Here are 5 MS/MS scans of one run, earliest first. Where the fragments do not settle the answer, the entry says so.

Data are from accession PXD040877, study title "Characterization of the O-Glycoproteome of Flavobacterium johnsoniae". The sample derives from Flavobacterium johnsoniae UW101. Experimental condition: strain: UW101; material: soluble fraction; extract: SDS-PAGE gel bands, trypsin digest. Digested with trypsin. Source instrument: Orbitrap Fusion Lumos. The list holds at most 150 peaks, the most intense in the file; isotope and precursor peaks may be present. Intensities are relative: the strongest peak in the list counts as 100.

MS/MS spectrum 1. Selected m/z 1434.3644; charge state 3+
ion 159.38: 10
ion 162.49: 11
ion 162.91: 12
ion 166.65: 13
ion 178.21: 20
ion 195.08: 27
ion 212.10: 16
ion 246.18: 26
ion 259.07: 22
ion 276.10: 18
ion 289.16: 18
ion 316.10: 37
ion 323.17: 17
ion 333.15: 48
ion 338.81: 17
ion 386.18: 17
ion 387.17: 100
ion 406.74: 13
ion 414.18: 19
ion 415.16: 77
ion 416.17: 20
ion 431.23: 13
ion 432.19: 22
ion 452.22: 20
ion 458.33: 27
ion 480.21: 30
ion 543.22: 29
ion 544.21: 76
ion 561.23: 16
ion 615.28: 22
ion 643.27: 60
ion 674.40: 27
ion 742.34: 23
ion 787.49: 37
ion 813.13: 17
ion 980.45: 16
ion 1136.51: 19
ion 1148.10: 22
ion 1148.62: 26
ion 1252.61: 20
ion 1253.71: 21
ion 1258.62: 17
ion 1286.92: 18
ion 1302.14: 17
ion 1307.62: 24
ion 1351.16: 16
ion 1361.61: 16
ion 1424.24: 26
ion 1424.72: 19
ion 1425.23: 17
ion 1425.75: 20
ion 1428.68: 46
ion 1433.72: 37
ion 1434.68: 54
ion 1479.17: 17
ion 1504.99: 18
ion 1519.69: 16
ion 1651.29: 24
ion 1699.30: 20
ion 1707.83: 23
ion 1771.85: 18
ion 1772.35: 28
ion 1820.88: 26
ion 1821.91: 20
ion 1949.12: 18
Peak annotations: 415.16 b4-NH3, 544.21 b5-NH3, 643.27 b6-NH3, 787.49 y7, 316.10 b3-NH3, 543.22 b5-H2O, 458.33 y4, 674.40 y6, 246.18 y2, 1424.24 y25 2+, 1820.88 y31 2+, 742.34 b7-NH3, 259.07 b2-NH3, 432.19 b4, 1148.10 y20 2+, 1253.71 y11, 416.17 b4-NH3 13C, 414.18 b4-H2O, 276.10 b2, 561.23 b5, 212.10 b2-CH4SO
Candidate sequences:
  QM[+15.9949]GVEVVELYC[+57.0215]EPNGHFPHNPEPLKEHLTDISELVVK with an M+1 precursor, probability 0.90
Calculated monoisotopic mass: 4299.0980 Da

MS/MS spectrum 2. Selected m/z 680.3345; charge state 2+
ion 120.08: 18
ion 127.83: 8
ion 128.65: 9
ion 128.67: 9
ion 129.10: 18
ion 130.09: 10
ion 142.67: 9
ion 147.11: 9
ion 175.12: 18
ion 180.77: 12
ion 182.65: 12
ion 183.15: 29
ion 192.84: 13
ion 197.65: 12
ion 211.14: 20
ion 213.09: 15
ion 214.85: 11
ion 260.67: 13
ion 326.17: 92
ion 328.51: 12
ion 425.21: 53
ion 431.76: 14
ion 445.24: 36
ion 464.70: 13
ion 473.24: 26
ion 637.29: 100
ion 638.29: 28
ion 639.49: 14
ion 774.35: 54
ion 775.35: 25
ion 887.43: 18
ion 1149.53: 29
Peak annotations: 637.29 y5, 326.17 b3, 774.35 y6, 425.21 y3, 445.24 a4, 183.15 a2, 1149.53 y9, 638.29 y5 13C, 473.24 b4, 775.35 y6 13C, 211.14 b2, 887.43 y7, 120.08 imm F, 175.12 y1, 213.09 int PD
Candidate sequences:
  [+26.0157]-IADFIHPDYSR, probability 0.85
Calculated monoisotopic mass: 1358.6619 Da

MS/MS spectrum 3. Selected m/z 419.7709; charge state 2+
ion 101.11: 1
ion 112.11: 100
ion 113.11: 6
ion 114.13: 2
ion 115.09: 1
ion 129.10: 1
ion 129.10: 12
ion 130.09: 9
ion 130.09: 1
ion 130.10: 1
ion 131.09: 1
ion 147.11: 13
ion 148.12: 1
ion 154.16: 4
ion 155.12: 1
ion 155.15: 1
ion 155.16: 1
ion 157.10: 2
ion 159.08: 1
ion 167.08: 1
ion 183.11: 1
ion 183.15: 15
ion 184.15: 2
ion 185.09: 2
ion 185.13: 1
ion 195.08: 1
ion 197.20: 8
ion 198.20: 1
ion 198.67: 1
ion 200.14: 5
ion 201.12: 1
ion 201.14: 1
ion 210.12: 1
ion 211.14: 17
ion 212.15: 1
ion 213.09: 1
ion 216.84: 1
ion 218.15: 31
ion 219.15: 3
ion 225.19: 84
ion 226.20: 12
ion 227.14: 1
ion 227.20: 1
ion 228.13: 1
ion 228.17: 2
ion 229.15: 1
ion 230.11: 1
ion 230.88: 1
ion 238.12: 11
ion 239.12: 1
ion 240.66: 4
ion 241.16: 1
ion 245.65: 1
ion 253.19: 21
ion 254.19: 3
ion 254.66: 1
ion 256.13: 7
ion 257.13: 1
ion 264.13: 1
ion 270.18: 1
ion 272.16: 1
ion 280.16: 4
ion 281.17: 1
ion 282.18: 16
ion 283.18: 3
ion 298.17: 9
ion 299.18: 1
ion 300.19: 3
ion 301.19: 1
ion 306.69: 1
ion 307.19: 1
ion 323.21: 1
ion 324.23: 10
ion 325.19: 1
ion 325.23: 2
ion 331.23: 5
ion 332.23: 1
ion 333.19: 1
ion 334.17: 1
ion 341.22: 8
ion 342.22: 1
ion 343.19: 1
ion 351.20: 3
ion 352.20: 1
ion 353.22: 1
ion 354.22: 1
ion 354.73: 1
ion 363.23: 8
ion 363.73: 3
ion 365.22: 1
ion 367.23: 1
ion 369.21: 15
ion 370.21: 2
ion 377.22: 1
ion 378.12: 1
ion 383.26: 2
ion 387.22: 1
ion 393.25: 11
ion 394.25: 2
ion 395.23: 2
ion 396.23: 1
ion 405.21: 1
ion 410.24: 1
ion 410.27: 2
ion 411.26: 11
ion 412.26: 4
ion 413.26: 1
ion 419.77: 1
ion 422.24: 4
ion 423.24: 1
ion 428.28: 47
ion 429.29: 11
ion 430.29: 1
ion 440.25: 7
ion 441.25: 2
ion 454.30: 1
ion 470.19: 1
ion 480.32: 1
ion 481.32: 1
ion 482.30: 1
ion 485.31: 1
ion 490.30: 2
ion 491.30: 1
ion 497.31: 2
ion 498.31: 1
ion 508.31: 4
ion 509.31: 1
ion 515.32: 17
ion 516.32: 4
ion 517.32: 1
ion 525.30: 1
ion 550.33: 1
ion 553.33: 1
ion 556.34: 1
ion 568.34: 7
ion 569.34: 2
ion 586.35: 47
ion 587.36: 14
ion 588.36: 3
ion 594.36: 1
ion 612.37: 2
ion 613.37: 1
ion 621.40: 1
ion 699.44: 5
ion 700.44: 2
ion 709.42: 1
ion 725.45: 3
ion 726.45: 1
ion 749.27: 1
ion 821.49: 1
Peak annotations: 112.11 a1, 225.19 a2, 428.28 y4, 586.35 y6, 218.15 y2, 253.19 b2, 515.32 y5, 211.14 int PL, 282.18 int PLA, 183.15 int PL-CO, 369.21 int LASP, 587.36 y6 13C, 147.11 y1, 129.10 y1-H2O, 226.20 a2 13C, 411.26 b4, 238.12 int ASP-H2O, 429.29 y4 13C, 393.25 b4-H2O, 324.23 b3, 130.09 y1-NH3, 298.17 int SPL, 341.22 y7-H2O 2+, 568.34 y6-H2O, 256.13 int ASP, 113.11 a1 13C, 200.14 y2-H2O, 699.44 y7, 331.23 y3, 516.32 y5 13C, 508.31 b5, 280.16 int SPL-H2O, 219.15 y2 13C, 283.18 int PLA 13C, 588.36 y6 13C2, 254.19 b2 13C, 370.21 int LASP 13C, 394.25 b4-H2O 13C, 185.09 int SP, 490.30 b5-H2O, 569.34 y6-H2O 13C, 497.31 y5-H2O, 410.27 y4-H2O, 383.26 a4, 325.23 b3 13C, 184.15 int PL-CO 13C, 700.44 y7 13C, 157.10 int SP-CO, 212.15 int PL 13C, 201.12 y2-NH3, 299.18 int SPL 13C, 509.31 b5 13C, 491.30 b5-H2O 13C, 430.29 y4 13C2, 239.12 int ASP-H2O 13C, 148.12 y1 13C, 480.32 a5, 257.13 int ASP 13C, 159.08 int AS, 332.23 y3 13C, 621.40 b6, 167.08 int SP-H2O, 281.17 int SPL-H2O 13C, 130.10 y1-H2O 13C, 517.32 y5 13C2, 185.13 int LA, 131.09 y1-NH3 13C, 272.16 int LAS, 101.11 imm K, 419.77 precursor 2+, 481.32 a5 13C, 227.20 a2 13C2, 498.31 y5-H2O 13C, 201.14 y2-H2O 13C
Candidate sequences:
  [+26.0157]-ILASPLAK, probability 0.90
Calculated monoisotopic mass: 837.5324 Da

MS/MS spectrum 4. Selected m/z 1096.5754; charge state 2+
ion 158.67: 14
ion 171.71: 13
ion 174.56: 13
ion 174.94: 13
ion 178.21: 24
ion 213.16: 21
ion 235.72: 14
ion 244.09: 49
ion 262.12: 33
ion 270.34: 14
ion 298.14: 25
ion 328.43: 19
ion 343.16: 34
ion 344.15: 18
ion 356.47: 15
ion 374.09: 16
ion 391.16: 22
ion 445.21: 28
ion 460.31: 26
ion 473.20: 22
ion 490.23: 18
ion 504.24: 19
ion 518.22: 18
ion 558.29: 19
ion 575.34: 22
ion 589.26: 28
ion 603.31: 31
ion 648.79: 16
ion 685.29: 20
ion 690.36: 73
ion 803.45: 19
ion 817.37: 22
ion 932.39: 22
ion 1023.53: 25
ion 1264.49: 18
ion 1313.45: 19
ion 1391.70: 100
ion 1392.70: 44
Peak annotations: 1391.70 y13, 690.36 y6, 1392.70 y13 13C, 343.16 int NEV, 603.31 b5, 589.26 int PEAAGY, 460.31 y4, 298.14 int PEA, 1023.53 y9, 391.16 int FNE, 575.34 y5, 213.16 b2, 504.24 int LFNE, 803.45 y7, 490.23 int FNEV, 344.15 int IN[+0.9840]D
Candidate sequences:
  VLFNEVVPEAAGYIN[+0.9840]DVLTK, probability 0.90
Calculated monoisotopic mass: 2191.1413 Da

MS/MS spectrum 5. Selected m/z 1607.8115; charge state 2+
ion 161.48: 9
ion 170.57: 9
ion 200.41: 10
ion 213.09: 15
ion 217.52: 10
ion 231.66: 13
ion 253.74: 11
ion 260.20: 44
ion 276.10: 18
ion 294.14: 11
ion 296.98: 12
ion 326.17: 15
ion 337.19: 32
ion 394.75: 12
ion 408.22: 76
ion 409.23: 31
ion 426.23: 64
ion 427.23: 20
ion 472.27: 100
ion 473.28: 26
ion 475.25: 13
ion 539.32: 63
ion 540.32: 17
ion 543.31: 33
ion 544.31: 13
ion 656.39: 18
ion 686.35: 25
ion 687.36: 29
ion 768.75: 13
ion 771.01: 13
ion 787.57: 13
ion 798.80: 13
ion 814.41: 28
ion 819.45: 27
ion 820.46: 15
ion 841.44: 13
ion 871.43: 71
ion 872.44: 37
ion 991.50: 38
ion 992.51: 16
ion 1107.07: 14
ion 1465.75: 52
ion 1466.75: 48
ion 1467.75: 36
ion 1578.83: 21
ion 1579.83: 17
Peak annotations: 472.27 y4, 408.22 b5-H2O, 871.43 b9, 426.23 b5, 539.32 b6, 1465.75 y13, 1466.75 y13 13C, 260.20 y2, 991.50 y9, 872.44 b9 13C, 1467.75 y13 13C2, 543.31 y5, 337.19 b4-H2O, 409.23 b5-H2O 13C, 814.41 b8, 819.45 y7, 473.28 y4 13C, 686.35 b7, 1578.83 y14, 427.23 b5 13C, 276.10 int M[+15.9949]Q, 656.39 y6, 1579.83 y14 13C, 540.32 b6 13C, 992.51 y9 13C, 213.09 int PD, 326.17 int PDI, 820.46 y7 13C, 475.25 int LPYT, 544.31 y5 13C
Candidate sequences:
  [+26.0157]-LGASALM[+15.9949]QGLADGYFVLPYTIGDYLAPDIK, probability 0.40